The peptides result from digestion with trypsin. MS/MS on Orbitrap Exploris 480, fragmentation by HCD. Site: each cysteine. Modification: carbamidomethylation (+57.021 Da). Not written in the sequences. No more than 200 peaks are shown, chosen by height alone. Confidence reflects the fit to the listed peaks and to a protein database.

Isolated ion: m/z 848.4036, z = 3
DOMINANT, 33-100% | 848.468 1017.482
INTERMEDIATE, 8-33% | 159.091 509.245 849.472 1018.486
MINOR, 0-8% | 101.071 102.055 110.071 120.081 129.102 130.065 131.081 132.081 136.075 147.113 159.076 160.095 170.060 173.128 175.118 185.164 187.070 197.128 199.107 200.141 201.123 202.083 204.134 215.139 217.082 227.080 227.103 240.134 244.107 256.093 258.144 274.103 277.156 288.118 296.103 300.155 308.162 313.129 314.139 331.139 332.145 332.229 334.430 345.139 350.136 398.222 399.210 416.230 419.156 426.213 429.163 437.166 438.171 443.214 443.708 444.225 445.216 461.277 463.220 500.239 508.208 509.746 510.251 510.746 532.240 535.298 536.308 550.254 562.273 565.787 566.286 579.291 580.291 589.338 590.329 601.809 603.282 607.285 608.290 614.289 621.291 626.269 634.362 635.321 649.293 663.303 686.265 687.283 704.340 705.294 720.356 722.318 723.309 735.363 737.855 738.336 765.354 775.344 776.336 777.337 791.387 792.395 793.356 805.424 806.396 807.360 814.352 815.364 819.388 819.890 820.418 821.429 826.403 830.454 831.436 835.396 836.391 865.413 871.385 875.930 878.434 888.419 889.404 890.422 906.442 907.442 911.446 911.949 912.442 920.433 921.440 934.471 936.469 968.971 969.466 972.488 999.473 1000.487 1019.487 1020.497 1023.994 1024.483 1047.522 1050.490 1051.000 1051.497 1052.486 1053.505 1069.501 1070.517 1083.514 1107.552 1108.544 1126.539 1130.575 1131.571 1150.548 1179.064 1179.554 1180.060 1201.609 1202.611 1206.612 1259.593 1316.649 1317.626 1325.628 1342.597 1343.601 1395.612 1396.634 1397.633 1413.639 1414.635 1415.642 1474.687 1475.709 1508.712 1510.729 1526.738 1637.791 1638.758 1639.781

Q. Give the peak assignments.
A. y10 at 1017.48, y10 M+1 at 1018.49, y10^2 at 509.25, W immonium at 159.09, y10 M+2 at 1019.49, y10^2 M+1 at 509.75, Y immonium at 136.08, b3 at 331.14, y8 at 791.39, b8 at 906.44, b13 at 1413.64, y6 at 589.34, int. YGTD at 437.17, b12 at 1342.60, b13 M+1 at 1414.64, b2 at 244.11, y9 at 920.43, b9 at 1069.50, y20^2 at 1050.49, y15 at 1474.69, b8-18 at 888.42, b13-18 at 1395.61, y10-18 at 999.47, y11 at 1130.58, y12 at 1201.61, b7 at 793.36, b4-18 at 426.21, y2 at 204.13, b8 M+1 at 907.44, int. PE at 227.10, y8 M+1 at 792.40, int. GTD at 274.10, b5 at 607.29, y1-18 at 129.10, b12 M+1 at 1343.60, b3-18 at 313.13, y19^2 M+1 at 969.47, y10^2 M+2 at 510.25, y20^2 M+1 at 1051.00, y3 at 332.23, y9 M+1 at 921.44, y20^2 M+2 at 1051.50, y16^2 at 819.39, int. GTD-18 at 256.09, y10-18^2 at 500.24, int. GTDA at 345.14, y13 at 1316.65, a5 at 579.29, b6 at 722.32, b7-18 at 775.34, int. TDA at 288.12, y16^2 M+1 at 819.89, int. PE-28 at 199.11, int. LYDA at 463.22, y15^2 at 737.86, y23^2 at 1179.06, int. SL-28 at 173.13, y17^2 at 875.93, y11 M+1 at 1131.57, b13 M+2 at 1415.64, y12 M+1 at 1202.61, b3 M+1 at 332.15, b4 at 444.23, y16 at 1637.79, y19^2 at 968.97, y1 at 147.11, y10 M+3 at 1020.50, y18^2 M+1 at 911.95, int. PESD at 429.16, y22^2 at 1150.55, y11^2 M+1 at 566.29, y5-17^2 at 258.14, y18^2 M+2 at 912.44, int. YDA at 350.14, int. DAL at 300.16, int. GT at 159.08, y18^2 at 911.45, a4 at 416.23, W immonium M+1 at 160.10, int. YGTD M+1 at 438.17, b14-18 at 1508.71, y11^2 at 565.79, int. TD at 217.08, b14 at 1526.74, a7 at 765.35, b10 at 1126.54, b5 M+1 at 608.29, int. SL at 201.12, y4 at 461.28, int. GT-28 at 131.08, E immonium at 102.06, int. DA at 187.07, a5 M+1 at 580.29, int. LY at 277.16

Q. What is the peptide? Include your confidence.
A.
- WGSLYDALYGTDAIPESDGAEKGK | very strong, 99%